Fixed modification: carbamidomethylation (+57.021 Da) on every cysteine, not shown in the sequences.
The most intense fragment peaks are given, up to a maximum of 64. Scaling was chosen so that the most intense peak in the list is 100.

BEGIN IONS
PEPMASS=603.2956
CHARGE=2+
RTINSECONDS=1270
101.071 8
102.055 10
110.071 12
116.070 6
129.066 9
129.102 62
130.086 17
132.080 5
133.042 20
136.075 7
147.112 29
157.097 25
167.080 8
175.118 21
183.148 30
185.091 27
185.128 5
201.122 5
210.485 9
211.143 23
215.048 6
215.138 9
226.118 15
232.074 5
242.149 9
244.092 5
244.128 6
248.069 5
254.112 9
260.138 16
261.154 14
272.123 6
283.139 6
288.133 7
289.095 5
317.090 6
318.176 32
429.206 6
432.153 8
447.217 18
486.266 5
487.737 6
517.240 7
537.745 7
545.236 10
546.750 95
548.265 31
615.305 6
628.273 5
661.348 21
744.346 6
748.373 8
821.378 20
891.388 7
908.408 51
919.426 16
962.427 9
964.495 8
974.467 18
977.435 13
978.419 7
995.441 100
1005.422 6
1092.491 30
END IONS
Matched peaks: y1 (147.112), y2 (261.154), y3 (318.176), y4 (447.217), y5 (548.265), y6 (661.348), y7 (821.378), y8 (908.408), y9 (995.441), y10 (1092.491), y10++ (546.750), b2 (211.143), b5 (545.236), y1-H2O (129.102), y1-NH3 (130.086), y2-NH3 (244.128), y4-H2O (429.206), y8-NH3 (891.388), y9-H2O (977.435), y9-NH3 (978.419), y10-H2O++ (537.745), a2 (183.148), a5 (517.240), internal PS-CO (157.097), internal PS-H2O (167.080), internal PS (185.091), internal LT (215.138), internal SC (248.069), internal PSS-H2O (254.112), internal PSS (272.123), internal PSSC (432.153), Imm-E (102.055), Imm-C(cam) (133.042)
Interpretation: LPSSCLTEGNK (very strong, 99%)
Modified residues: only the fixed ones; Theoretical neutral mass: 1204.5758 Da; Intensity explained: 74%; Backbone bonds with an ion: 10 of 10; Specificity: one end was not made by the enzyme; Residues whose order the peaks leave open: none

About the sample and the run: The sample under study is from Actinia fragacea. The sample: extract: SDT buffer protein extract, trypsin digest. The enzyme used for digestion was trypsin. Instrument: Q Exactive HF.